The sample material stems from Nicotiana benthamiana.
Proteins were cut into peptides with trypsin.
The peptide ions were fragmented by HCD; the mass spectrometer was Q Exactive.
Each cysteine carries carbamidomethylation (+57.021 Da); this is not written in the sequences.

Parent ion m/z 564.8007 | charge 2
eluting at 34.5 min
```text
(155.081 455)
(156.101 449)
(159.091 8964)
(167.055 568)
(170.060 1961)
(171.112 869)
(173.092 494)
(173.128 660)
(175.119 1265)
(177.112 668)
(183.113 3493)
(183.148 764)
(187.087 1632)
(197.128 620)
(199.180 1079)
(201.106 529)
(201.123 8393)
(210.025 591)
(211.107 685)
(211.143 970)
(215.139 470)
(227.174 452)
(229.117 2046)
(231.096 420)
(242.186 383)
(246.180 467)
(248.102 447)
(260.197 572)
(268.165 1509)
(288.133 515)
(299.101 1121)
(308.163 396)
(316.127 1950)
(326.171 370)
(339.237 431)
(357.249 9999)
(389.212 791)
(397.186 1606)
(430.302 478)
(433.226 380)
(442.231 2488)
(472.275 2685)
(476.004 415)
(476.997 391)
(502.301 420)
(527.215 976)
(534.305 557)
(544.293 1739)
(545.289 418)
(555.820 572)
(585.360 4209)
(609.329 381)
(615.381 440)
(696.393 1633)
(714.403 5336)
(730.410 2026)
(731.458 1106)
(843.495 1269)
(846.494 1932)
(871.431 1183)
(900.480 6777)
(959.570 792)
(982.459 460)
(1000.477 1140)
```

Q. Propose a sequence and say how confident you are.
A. EVWEIDPLK
Probability correct: 99%

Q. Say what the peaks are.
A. 357.249 y3, 159.091 W immonium, 201.123 a2, 900.480 y7, 714.403 y6, 585.360 y5, 472.275 y4, 442.231 y7-NH3++, 229.117 b2, 316.127 int(WE), 696.393 y6-H2O, 397.186 b3-H2O, 211.143 int(PL), 183.148 int(PL-CO), 211.107 b2-H2O, 260.197 y2, 288.133 int(WE-CO), 339.237 y3-H2O, 242.186 y2-H2O, 326.171 int(IDP)